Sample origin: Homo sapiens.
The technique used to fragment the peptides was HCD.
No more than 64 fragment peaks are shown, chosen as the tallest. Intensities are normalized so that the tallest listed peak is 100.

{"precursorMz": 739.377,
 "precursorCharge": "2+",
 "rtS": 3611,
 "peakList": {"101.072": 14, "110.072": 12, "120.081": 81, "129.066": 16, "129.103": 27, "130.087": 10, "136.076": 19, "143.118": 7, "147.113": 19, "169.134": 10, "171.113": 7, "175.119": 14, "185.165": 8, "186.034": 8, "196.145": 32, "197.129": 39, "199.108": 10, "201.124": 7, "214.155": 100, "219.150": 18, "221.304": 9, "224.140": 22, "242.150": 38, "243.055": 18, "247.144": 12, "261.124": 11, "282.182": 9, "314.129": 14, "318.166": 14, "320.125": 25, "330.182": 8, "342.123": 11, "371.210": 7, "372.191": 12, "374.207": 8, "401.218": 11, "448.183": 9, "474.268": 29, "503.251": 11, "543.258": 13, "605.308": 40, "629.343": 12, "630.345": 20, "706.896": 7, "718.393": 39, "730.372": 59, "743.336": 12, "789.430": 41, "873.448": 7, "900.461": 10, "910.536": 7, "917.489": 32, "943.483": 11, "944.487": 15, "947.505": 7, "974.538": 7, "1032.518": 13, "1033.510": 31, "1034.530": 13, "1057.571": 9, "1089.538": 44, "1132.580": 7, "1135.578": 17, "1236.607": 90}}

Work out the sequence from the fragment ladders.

The precursor has m/z 739.377 and charge 2+, which gives a neutral mass of 1476.739 Da.

With water plus a proton (19.018) as the starting point, the y ladder from the C-terminus reads:
y? 318.166: +299.148 = a gap (could be L/I + W, in either order)
y? 474.268: +156.102 = R
y? 605.308: +131.040 = M
y? 718.393: +113.085 = L/I
y? 789.430: +71.037 = A
y? 917.489: +128.059 = Q
y? 1032.518: +115.029 = D
y? 1089.538: +57.020 = G
y? 1236.607: +147.069 = F
What is left from the last y ion to MH+: 241.14 = a gap (could be L/I + Q, in either order)

Reading the b ions from the N-terminus, with a proton (1.007) as the start:
b2 242.150: +241.143 = a gap (could be L/I + Q, in either order)
b? 873.448: +631.298 = unidentified residues

Putting the steps together: [gap 241.143]FGDQALMR[gap 299.148]. This is not a full sequence. Read L as L or I.

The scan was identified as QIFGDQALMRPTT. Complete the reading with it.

241.143 Da is QI, whose residues add up to 241.143.
299.148 Da is PTT, whose residues add up to 299.148.
Peptide mass: 1476.739 Da (calculated).

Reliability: almost certain, 99%
Labelled peaks:
214.155 → a2
1236.607 → y11
120.081 → imm(F)
730.372 → precursor-H2O^2
1089.538 → y10
789.430 → y7
605.308 → y5
718.393 → y6
242.150 → b2
917.489 → y8
474.268 → y4
320.125 → internal FGD
224.140 → b2-H2O
318.166 → y3
101.072 → a1
543.258 → b5-H2O
1032.518 → y9
372.191 → b3-NH3
743.336 → b7-NH3
900.461 → y8-NH3
199.108 → internal PT
448.183 → internal FGDQ
873.448 → b8
171.113 → internal PT-CO
371.210 → b3-H2O